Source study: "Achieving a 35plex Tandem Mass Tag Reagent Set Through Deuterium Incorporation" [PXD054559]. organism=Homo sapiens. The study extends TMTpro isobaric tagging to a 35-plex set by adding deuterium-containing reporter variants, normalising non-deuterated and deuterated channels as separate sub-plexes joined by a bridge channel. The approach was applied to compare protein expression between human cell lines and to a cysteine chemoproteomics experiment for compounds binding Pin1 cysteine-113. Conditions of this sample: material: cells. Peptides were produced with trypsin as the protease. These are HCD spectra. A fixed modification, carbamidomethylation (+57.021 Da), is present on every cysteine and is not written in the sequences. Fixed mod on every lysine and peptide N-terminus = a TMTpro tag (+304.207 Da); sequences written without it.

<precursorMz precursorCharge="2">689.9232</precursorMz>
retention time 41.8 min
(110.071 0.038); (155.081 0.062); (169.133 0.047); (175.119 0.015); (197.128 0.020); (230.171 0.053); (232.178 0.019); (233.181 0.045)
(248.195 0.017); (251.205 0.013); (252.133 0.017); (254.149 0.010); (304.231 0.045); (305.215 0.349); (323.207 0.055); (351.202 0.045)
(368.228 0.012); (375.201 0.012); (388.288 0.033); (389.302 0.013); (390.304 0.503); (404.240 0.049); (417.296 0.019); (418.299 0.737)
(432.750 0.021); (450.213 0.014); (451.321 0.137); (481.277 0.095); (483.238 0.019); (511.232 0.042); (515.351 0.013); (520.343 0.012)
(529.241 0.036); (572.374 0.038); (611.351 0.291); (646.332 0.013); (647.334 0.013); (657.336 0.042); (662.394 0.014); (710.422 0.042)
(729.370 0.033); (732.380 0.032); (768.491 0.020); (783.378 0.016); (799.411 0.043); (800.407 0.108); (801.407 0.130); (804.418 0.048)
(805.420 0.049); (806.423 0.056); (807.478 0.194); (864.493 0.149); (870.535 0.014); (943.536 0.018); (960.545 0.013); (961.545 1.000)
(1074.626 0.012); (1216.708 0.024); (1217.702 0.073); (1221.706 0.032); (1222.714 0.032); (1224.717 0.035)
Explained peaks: 961.545 [y6] | 418.299 [b1] | 390.304 [a1] | 305.215 [whole tag] | 611.351 [y2] | 807.478 [y4] | 864.493 [y5] | 451.321 [y1] | 481.277 [y6++] | 155.081 [int PG] | 404.240 [y4++] | 169.133 [int PV-CO] | 351.202 [int PGPV] | 710.422 [y3] | 511.232 [int PGPVC] | 572.374 [b3] | 432.750 [y5++] | 768.491 [b5] | 197.128 [int PV] | 252.133 [int PGP] | 515.351 [b2] | 254.149 [int GPV]
Peptide: IPGPVCK
P(correct): 99%
Modified residues: only the fixed ones
Matched intensity: 75%
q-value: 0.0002
Species: Homo sapiens
Neutral mass: 1377.832 Da
Order not fixed by the main ion series: none